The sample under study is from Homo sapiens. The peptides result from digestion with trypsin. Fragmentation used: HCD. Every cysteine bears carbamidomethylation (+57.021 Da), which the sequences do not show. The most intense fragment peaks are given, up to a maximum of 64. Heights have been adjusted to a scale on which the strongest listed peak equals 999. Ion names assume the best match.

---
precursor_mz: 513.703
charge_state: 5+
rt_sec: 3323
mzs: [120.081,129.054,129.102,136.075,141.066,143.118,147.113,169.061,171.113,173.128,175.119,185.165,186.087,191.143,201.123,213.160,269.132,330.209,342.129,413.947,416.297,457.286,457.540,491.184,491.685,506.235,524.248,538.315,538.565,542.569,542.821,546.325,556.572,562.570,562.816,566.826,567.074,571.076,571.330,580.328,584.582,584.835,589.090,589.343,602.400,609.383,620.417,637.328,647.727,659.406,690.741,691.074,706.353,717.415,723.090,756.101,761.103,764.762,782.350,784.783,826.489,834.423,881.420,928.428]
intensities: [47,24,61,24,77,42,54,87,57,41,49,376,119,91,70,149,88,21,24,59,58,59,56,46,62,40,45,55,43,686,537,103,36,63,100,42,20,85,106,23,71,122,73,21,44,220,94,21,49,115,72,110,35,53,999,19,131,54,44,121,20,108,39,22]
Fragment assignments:
175.119  y1 +R
416.297  y3 +KI
602.400  y5 +SV
620.417  y11++
413.947  y11+++
609.383  y16+++
647.727  y17+++ +D
690.741  y18+++ +E
723.090  y19+++ +P
761.103  y20+++ +N
784.783  y21+++ +A
213.160  b2 +IV
185.165  a2
342.129  internal-PED
691.074  y18+++ iso1
Putative peptide: IVANPEDTRSLEARIIALSVKIR, probability 0.90
Modifications: none
Formula: C112H198N34O34
Intensity explained: 39%
From protein: Small ribosomal subunit protein uS15m (MRPS15, P82914)
Position in protein: 115-137
Organism: Homo sapiens
Residues the ladder does not order: I1-V2, T8-E12, A13-L18, S19-V20, K21-I22